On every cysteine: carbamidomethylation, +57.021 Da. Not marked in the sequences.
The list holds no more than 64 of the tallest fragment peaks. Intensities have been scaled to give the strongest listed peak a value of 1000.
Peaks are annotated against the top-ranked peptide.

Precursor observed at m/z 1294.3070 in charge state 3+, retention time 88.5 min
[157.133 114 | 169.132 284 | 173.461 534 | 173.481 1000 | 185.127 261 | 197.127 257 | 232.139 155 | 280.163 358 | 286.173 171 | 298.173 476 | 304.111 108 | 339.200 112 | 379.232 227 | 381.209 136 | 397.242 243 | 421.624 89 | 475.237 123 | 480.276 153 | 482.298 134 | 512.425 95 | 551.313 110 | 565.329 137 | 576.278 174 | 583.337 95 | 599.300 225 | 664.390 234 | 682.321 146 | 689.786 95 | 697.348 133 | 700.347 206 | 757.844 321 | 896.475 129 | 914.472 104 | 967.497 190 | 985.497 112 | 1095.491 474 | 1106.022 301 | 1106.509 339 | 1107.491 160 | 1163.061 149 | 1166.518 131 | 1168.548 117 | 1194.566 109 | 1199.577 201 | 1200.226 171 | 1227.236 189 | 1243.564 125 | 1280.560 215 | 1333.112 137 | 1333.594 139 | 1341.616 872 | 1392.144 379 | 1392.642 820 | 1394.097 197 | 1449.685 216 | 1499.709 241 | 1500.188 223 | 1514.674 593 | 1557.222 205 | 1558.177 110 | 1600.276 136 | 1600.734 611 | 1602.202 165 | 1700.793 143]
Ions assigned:
- 232.139: y2 +GR
- 475.237: y4 +GW
- 576.278: y5 +T
- 1095.491: y9
- 1166.518: y10 +A
- 1280.560: y11 +N
- 1514.674: y13 +PH
- 757.844: y13(2+)
- 1106.022: y20(2+)
- 1341.616: y24(2+)
- 1392.144: y25(2+) +T
- 1600.276: y29(2+)
- 185.127: b2 +LA
- 286.173: b3 +T
- 482.298: b5 +PV
- 583.337: b6 +T
- 985.497: b10
- 1333.112: y24-NH3(2+)
- 565.329: b6-H2O
- 664.390: b7-H2O
- 967.497: b10-H2O
- 157.133: a2
- 280.163: TPV-H2O internal
- 298.173: TPV internal
- 304.111: SDT internal
- 397.242: PVTV internal
- 599.300: PVTVSD internal
- 1392.642: y25(2+) iso1
Matches:
#1 LATPVTVSDTITPTCLPTNGDVLPHNAPCYVTGWGR | 90%
PTMs: only the fixed ones | Chemical formula: C170H266N46O54S2 | Theoretical neutral mass: 3879.8924 Da | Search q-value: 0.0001 | Precursor neutral mass: 3879.899 Da | Order taken from the database: L1-A2, P4-V5, S8-T10, P13-L16, P17-L23, P24-H25, P28-V31, G33-W34, G35-R36

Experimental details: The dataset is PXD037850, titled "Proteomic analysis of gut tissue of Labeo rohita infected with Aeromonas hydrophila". Taxonomy: Labeo rohita. Sample details: material: intestine tissue; treatment: vehicle (PBS injection); time: 48 hours post infection. Digestion: trypsin. The peptide ions were fragmented by HCD; the mass spectrometer was Orbitrap Fusion.